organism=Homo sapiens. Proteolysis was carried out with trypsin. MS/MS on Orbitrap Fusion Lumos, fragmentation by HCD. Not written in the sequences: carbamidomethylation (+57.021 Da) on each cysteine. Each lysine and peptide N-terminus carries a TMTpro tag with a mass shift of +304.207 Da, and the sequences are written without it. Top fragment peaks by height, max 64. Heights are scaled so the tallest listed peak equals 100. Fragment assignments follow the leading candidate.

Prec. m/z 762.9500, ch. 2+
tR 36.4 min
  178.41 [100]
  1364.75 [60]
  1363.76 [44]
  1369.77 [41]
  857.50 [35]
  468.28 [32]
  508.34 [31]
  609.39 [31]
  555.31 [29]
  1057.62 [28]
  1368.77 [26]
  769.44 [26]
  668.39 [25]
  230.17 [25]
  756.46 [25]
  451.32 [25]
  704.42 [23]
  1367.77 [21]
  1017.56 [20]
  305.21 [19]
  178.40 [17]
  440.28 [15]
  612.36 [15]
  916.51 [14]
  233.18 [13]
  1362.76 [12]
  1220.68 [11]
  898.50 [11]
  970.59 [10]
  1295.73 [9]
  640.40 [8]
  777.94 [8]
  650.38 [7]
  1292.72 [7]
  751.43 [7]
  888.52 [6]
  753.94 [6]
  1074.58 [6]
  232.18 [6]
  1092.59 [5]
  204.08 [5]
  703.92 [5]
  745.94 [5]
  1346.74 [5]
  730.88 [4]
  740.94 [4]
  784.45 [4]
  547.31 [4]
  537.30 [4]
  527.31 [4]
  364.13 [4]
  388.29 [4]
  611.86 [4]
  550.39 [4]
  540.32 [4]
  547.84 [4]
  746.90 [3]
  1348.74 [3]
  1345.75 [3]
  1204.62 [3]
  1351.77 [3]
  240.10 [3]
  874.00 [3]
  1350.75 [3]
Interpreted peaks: 305.21 [whole tag], 440.28 [a1], 451.32 [y1], 468.28 [b1], 508.34 [y2], 527.31 [a2], 537.30 [b2-H2O], 555.31 [b2], 609.39 [y3], 640.40 [a3], 650.38 [b3-H2O], 668.39 [b3], 751.43 [b4-H2O], 753.94 [precursor-H2O++], 756.46 [y4], 769.44 [b4], 857.50 [y5], 888.52 [a5], 898.50 [b5-H2O], 916.51 [b5], 970.59 [y6], 1017.56 [b6], 1057.62 [y7], 1074.58 [b7]
Putative peptide: YSITFTGK
Conf.: 99%
Also possible: none
Modifications: only the fixed ones; Elemental formula: C59[13C]14H115N11[15N]4O19; Share of listed intensity explained: 45%; Bond coverage: 7 of 7; Protein: Spondin-2 (SPON2, Q9BUD6); Location: 43-50; Residues whose order the peaks leave open: none